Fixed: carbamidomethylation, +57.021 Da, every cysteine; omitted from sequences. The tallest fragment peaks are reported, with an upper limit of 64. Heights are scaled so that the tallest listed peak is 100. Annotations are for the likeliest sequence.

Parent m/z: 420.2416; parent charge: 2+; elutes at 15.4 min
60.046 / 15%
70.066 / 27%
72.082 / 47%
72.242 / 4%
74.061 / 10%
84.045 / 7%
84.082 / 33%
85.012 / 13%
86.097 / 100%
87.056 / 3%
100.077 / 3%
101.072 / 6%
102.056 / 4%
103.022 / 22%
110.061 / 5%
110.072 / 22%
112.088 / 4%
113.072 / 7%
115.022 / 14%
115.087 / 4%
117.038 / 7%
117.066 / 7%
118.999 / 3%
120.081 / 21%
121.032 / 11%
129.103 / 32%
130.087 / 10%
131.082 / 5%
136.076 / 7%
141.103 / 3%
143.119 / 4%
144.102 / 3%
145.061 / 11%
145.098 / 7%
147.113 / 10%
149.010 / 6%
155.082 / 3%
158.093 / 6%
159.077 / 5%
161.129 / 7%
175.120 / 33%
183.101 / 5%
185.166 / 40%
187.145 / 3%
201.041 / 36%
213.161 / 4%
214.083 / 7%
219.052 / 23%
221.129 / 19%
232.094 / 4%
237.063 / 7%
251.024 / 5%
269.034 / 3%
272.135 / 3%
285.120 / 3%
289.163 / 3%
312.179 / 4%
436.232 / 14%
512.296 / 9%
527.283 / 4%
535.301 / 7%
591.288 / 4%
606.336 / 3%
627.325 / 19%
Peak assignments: y1+ at 175.120, y2+ at 312.179, y4+ at 512.296, y5+ at 627.325, b2+ at 213.161, y1-NH3+ at 158.093, a2+ at 185.166, S immonium at 60.046, V immonium at 72.082, L/I immonium at 86.097, H immonium at 110.072, R-NH3 immonium at 112.088
Rank 1: LVDSLHR, fairly confident
Formula: C36H62N12O11
Calculated mass: 838.4661 Da
Share of listed intensity explained: 39%
Bond coverage: 4 of 6
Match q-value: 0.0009
Precursor neutral mass: 838.469 Da

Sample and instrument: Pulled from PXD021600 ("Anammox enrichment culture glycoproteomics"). Species listed for the study: Candidatus Kuenenia stuttgartensis and Candidatus Brocadia sapporoensis. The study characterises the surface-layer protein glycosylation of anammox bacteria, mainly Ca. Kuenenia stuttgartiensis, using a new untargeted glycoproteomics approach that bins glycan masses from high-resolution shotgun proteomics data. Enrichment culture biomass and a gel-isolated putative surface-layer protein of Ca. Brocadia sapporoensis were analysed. Experimental condition: material: enrichment culture biomass. The enzyme used for digestion was trypsin. The mass spectrometer used was Q Exactive, with HCD as the fragmentation method.